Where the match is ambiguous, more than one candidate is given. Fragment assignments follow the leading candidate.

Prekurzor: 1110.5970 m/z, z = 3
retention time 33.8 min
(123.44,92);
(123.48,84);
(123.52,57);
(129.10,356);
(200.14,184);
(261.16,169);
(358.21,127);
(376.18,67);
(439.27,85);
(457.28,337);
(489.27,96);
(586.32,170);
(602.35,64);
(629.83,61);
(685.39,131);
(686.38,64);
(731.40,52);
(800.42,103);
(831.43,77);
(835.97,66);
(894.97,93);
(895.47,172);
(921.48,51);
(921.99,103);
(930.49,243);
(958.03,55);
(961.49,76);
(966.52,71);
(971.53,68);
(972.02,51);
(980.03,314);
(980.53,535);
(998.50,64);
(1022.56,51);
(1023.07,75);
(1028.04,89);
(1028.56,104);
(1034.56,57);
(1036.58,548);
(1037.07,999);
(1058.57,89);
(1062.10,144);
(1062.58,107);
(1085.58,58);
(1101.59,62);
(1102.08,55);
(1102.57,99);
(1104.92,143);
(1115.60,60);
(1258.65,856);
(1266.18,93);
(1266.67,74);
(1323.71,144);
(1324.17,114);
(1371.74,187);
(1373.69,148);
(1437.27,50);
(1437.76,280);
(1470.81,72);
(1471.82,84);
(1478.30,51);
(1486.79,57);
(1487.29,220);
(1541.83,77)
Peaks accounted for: 261.16: y3, 376.18: y4, 489.27: y5, 602.35: y6, 731.40: y7, 961.49: y9, 1258.65: y12, 629.83: y12++, 1371.74: y13, 686.38: y13++, 1470.81: y14, 1541.83: y15, 1486.79: y28++, 358.21: b4, 457.28: b5, 586.32: b6, 685.39: b7, 800.42: b8, 1101.59: b11, 894.97: b17++, 930.49: b18++, 980.03: b19++, 1036.58: b20++, 129.10: y1-H2O, 439.27: b5-H2O, 1104.92: precursor-NH3+++, 200.14: AK internal, 895.47: b17++ M+1, 980.53: b19++ M+1, 1037.07: b20++ M+1, 1471.82: y14 M+1
Candidate: SAAKVEVDTTVKNTTDKAVIPTVTEEILDGGK
Confidence: near certain
Mass error: +2.3 ppm
Bonds covered: 16 of 31
Taxon: Akkermansia muciniphila
Neutral mass: 3328.769 Da
Order not fixed by the main ion series: S1-K4, T9-V11, K12-K17, P21-V23, T24-E25, G30-K32

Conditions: Sample origin: Akkermansia muciniphila ATCC BAA-835. Sample conditions: strain: MucT (ATCC BAA-835); material: cells; medium: basal medium; treatment: vehicle control; time: 12 h. The protein sample was treated with trypsin for digestion. Measured on Orbitrap Exploris 480 (HCD).